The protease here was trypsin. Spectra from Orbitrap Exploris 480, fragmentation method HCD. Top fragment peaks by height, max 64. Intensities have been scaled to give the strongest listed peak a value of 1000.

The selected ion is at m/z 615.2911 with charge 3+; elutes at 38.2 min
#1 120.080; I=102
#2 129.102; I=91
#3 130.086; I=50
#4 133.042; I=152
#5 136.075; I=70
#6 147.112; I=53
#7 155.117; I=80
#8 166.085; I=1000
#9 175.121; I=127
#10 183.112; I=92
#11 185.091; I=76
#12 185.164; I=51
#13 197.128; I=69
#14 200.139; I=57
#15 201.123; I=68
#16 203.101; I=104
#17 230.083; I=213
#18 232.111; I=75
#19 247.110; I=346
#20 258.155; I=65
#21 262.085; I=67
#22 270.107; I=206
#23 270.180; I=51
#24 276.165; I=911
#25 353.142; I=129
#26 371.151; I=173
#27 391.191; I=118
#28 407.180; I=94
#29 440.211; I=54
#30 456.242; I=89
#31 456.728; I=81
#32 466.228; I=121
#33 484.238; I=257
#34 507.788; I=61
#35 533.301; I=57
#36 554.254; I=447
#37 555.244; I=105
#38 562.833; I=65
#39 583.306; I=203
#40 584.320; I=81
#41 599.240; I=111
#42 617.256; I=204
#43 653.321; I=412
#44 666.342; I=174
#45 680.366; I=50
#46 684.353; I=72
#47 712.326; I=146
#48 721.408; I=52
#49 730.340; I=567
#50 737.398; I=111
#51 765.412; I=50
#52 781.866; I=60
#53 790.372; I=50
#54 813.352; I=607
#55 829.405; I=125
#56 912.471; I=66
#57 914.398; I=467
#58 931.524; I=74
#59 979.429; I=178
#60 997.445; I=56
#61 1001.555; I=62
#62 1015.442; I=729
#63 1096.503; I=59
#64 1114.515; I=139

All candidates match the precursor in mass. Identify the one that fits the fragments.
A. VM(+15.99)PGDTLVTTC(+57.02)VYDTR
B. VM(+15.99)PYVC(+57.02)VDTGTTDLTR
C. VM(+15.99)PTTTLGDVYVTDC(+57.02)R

Option A, VM(+15.99)PGDTLVTTC(+57.02)VYDTR.

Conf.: 0.99
Annotation:
133.042	imm(C(cam))
136.075	imm(Y)
183.112	b2-64
185.091	int(TT-18)
201.123	int(VT)
203.101	int(TT)
247.110	b2
258.155	y2-18
262.085	int(TC(+57.02))
270.107	int(PGD)
276.165	y2
371.151	int(PGDT)
391.191	y3
407.180	y6(2+)
484.238	int(PGDTL)
554.254	y4
583.306	int(PGDTLV)
617.256	b6
653.321	y5
666.342	b7-64
712.326	b7-18
730.340	b7
765.412	b8-64
790.372	y14-18(2+)
813.352	y6
829.405	b8
914.398	y7
1015.442	y8
1096.503	y9-18
1114.515	y9